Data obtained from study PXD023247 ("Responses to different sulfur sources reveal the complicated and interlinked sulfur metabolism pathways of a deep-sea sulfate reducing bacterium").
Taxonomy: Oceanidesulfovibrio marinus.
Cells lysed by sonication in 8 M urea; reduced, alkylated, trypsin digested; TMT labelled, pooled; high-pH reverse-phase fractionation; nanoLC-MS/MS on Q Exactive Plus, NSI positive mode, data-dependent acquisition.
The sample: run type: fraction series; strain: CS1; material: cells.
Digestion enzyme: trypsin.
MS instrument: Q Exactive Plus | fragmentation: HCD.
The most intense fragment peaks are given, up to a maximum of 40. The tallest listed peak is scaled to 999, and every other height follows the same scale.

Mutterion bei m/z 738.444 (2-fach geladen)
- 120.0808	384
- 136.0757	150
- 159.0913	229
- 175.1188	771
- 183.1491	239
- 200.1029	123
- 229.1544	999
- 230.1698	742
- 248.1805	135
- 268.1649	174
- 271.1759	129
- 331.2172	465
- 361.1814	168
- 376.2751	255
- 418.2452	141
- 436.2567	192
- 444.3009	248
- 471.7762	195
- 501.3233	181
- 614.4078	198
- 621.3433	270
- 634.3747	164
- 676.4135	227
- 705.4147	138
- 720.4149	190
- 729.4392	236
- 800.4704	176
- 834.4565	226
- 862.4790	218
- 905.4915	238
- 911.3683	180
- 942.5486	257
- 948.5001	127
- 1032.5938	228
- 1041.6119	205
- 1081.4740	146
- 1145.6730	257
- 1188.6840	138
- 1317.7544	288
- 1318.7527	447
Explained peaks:
- 175.1188: y1
- 230.1698: cleaved tag
- 331.2172: b1
- 120.0808: F immonium
- 942.5486: b8
- 1145.6730: y11
- 444.3009: b2
- 729.4392: prec-H2O++
- 1032.5938: y10
- 676.4135: y6
- 862.4790: y8
- 1041.6119: b9
- 614.4078: b4
- 501.3233: b3
- 800.4704: b6
- 418.2452: y3-NH3
- 1188.6840: b10
- 271.1759: y2-NH3
Best candidate: (tmt)-TLGLGEAAVFLR (0.99)
Elemental formula: C65[13C]4H115N16[15N]O18
Share of listed intensity explained: 50%
Bonds covered: 9 of 11
From protein: Molybdenum transport system permease (modB, A0A6P1ZJ66)
Position in protein: 133-144
Stretches of unproven order: G5-E6